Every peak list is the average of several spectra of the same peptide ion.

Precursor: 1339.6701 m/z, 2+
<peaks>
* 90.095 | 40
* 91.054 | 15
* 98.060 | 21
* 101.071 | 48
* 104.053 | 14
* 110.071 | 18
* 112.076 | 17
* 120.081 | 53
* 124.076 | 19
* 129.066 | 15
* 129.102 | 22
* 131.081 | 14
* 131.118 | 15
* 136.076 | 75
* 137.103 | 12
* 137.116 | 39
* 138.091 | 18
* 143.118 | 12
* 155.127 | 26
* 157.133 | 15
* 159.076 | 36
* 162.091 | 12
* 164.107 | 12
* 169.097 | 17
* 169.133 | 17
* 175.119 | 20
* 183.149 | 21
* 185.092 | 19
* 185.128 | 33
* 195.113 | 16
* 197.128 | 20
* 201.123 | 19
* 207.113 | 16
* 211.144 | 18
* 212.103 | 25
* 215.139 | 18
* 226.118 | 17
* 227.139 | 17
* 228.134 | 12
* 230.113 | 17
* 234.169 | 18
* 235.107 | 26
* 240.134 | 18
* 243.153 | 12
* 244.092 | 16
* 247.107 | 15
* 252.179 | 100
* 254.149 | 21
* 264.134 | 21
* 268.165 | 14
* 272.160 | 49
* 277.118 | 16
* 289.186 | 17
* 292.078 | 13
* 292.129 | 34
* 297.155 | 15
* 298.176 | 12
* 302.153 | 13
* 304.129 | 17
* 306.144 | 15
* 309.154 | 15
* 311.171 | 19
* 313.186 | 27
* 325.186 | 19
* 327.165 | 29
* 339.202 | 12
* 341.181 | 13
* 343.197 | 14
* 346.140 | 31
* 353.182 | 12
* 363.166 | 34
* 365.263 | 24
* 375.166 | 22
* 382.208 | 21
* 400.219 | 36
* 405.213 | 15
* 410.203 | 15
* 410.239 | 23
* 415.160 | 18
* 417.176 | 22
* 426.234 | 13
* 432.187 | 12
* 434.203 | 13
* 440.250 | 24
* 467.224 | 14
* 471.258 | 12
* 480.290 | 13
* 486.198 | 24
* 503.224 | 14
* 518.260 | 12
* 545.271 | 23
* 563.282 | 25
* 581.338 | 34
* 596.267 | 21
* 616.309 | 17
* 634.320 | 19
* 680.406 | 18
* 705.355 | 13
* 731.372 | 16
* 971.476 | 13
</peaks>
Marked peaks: y1+ +K[+8.0142] = 155.13 | y2+ +P = 252.18 | y3+ +L = 365.26 | y4+ +D = 480.29 | y5+ +T = 581.34 | y6+ +V = 680.41 | y8+ +C[+57.0215]M = 971.48 | b2+ +SA = 159.08 | b3+ +L = 272.16 | b4+ +Q = 400.22 | b5+ +Y = 563.28 | b6+ +A = 634.32 | b7+ +A = 705.36 | y1-H2O+ = 137.12 | y2-H2O+ = 234.17 | b3-H2O+ = 254.15 | b4-H2O+ = 382.21 | b5-H2O+ = 545.27 | b6-H2O+ = 616.31 | a2+ = 131.08 | AAS-H2O internal = 212.10 | VAG internal = 228.13 | AAS internal = 230.11 | GLM internal = 302.15 | YAA internal = 306.14 | ALQ internal = 313.19 | QYA internal = 363.17 | LQY internal = 405.21 | QYAA internal = 434.20 | imm. Q = 101.07 | imm. M = 104.05 | imm. Y = 136.08
Peptide: SALQYAASVAGLMITTEC[+57.0215]MVTDLPK[+8.0142]
Confidence: 99%
Modified residues: carbamidomethylation on C18 and a heavy SILAC label on K25 | Chemical formula: C109[13C]6H192N26[15N]2O38S3 | Calculated monoisotopic mass: 2677.3256 Da | Explained intensity: 41% | Bonds covered: 13 of 24 | From protein: Chaperonin GroEL (groEL, P0A6F5) | Stretches of unproven order: S1-A2, S8-E17, C18-M19

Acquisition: Source organism: Escherichia coli. Peptide fragmentation: HCD.